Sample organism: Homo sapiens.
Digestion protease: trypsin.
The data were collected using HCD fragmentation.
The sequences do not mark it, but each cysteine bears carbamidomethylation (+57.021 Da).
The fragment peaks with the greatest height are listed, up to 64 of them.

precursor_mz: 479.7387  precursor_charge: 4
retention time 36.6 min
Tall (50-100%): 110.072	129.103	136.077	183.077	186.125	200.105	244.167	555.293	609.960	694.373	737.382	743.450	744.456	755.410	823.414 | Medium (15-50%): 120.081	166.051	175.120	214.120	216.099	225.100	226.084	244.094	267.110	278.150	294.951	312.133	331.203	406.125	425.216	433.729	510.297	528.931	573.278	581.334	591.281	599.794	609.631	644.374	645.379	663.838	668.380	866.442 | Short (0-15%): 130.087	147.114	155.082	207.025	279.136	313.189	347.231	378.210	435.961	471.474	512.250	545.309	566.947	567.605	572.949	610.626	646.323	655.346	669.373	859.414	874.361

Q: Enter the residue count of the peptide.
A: A total of 17 residues.

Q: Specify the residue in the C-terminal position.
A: Lysine, symbol K.

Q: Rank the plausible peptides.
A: AQNEFKDEAQSLSHSPK
Estimated probability: 0.99

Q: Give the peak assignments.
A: {"y1": 147.114, "y2": 244.167, "y3": 331.203, "y5": 555.293, "y5 2+": 278.150, "y6": 668.380, "y7": 755.410, "y7 2+": 378.210, "y11 2+": 599.794, "y12 2+": 663.838, "y13 2+": 737.382, "y15 3+": 572.949, "b2": 200.105, "y1-H2O": 129.103, "y1-NH3": 130.087, "y3-H2O": 313.189, "y8-NH3": 866.442, "y8-NH3 2+": 433.729, "y11-NH3 2+": 591.281, "b2-NH3": 183.077, "internal SHS": 312.133, "internal SLSH": 425.216, "immonium H": 110.072, "immonium F": 120.081}

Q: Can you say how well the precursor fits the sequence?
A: Calculated m/z: 479.7341; error: +9.7 ppm.